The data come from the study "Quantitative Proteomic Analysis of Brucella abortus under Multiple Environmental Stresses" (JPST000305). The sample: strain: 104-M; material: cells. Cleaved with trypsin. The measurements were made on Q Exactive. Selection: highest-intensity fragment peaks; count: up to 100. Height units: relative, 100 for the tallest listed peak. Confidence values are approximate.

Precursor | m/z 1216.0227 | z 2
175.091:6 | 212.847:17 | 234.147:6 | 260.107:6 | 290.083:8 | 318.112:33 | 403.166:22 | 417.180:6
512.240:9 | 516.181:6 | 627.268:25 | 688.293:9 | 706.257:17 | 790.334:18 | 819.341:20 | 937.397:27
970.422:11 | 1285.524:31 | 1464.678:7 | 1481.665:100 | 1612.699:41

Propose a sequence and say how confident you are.
AMDVC[Carbamidomethyl]EIMPVGYQFYDYDSK - 0.99

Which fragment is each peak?
ion	m/z
a2	175.091
y2	234.147
internal VC[Carbamidomethyl]	260.107
internal C[Carbamidomethyl]E	290.083
b3	318.112
internal C[Carbamidomethyl]EI	403.166
b4	417.180
y4	512.240
y5	627.268
b6	706.257
y6	790.334
b7	819.341
y7	937.397
y10	1285.524
y12	1481.665
y13	1612.699

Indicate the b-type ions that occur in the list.
b3, b4, b6 and b7.

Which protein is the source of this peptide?
D-alanine--D-alanine ligase (ddlB, Q57C81), residues 191 to 210.

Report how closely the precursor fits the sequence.
The error is +3.7 ppm relative to the theoretical m/z of 1216.0182.

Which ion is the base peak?
At m/z 1481.665 the ion is y12, which denotes the last 12 residues (PVGYQFYDYDSK), charge 1+.